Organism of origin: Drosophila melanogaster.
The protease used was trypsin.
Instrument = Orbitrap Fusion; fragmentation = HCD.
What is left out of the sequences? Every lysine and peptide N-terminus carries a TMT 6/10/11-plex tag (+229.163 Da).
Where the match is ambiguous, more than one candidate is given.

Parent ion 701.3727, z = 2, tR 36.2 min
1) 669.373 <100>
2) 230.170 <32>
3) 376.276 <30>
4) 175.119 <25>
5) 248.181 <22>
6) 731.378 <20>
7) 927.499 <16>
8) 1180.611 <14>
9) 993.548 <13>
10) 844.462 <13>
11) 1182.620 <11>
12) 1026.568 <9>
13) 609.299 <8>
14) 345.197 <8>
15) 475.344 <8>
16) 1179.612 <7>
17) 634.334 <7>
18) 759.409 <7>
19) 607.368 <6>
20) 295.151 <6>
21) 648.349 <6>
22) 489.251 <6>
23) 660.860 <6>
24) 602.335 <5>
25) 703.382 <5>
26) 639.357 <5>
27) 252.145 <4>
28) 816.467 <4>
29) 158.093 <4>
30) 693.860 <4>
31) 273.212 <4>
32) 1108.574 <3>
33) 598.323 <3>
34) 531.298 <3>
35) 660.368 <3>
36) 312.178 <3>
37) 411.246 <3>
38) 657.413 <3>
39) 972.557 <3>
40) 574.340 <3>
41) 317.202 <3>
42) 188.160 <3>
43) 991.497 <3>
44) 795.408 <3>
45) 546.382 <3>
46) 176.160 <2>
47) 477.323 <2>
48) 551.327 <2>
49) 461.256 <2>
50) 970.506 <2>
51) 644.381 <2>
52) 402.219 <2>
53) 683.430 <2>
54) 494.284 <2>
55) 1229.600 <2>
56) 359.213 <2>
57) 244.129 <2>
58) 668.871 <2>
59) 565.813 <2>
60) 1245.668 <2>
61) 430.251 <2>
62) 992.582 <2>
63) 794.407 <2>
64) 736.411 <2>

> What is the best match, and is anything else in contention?
DGSLELM(ox)VHR
ID confidence: 99%

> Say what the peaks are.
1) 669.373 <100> precursor-CH4SO 2+
2) 230.170 <32> intact tag
3) 376.276 <30> unassigned
4) 175.119 <25> y1
5) 248.181 <22> unassigned
6) 731.378 <20> b5
7) 927.499 <16> b7-CH4SO
8) 1180.611 <14> unassigned
9) 993.548 <13> y9-CH4SO
10) 844.462 <13> b6
11) 1182.620 <11> unassigned
12) 1026.568 <9> b8-CH4SO
13) 609.299 <8> unassigned
14) 345.197 <8> b1
15) 475.344 <8> unassigned
16) 1179.612 <7> unassigned
17) 634.334 <7> unassigned
18) 759.409 <7> unassigned
19) 607.368 <6> y5-CH4SO
20) 295.151 <6> y2-NH3
21) 648.349 <6> unassigned
22) 489.251 <6> b3
23) 660.860 <6> unassigned
24) 602.335 <5> b4
25) 703.382 <5> a5
26) 639.357 <5> unassigned
27) 252.145 <4> unassigned
28) 816.467 <4> a6
29) 158.093 <4> y1-NH3
30) 693.860 <4> unassigned
31) 273.212 <4> unassigned
32) 1108.574 <3> unassigned
33) 598.323 <3> unassigned
34) 531.298 <3> unassigned
35) 660.368 <3> unassigned
36) 312.178 <3> y2
37) 411.246 <3> y3
38) 657.413 <3> unassigned
39) 972.557 <3> unassigned
40) 574.340 <3> a4
41) 317.202 <3> a1
42) 188.160 <3> unassigned
43) 991.497 <3> b7
44) 795.408 <3> unassigned
45) 546.382 <3> unassigned
46) 176.160 <2> unassigned
47) 477.323 <2> unassigned
48) 551.327 <2> unassigned
49) 461.256 <2> a3
50) 970.506 <2> unassigned
51) 644.381 <2> unassigned
52) 402.219 <2> b2
53) 683.430 <2> unassigned
54) 494.284 <2> y4-CH4SO
55) 1229.600 <2> unassigned
56) 359.213 <2> unassigned
57) 244.129 <2> unassigned
58) 668.871 <2> unassigned
59) 565.813 <2> unassigned
60) 1245.668 <2> unassigned
61) 430.251 <2> unassigned
62) 992.582 <2> unassigned
63) 794.407 <2> unassigned
64) 736.411 <2> y6-CH4SO

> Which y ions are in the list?
y1, y2 and y3.

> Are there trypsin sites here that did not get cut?
No, none.

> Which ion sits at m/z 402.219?
Ion b2 is the peak at m/z 402.219: the first 2 residues (DG), charge 1+.

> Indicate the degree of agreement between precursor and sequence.
Error +1.7 ppm vs. calculated m/z 701.3715.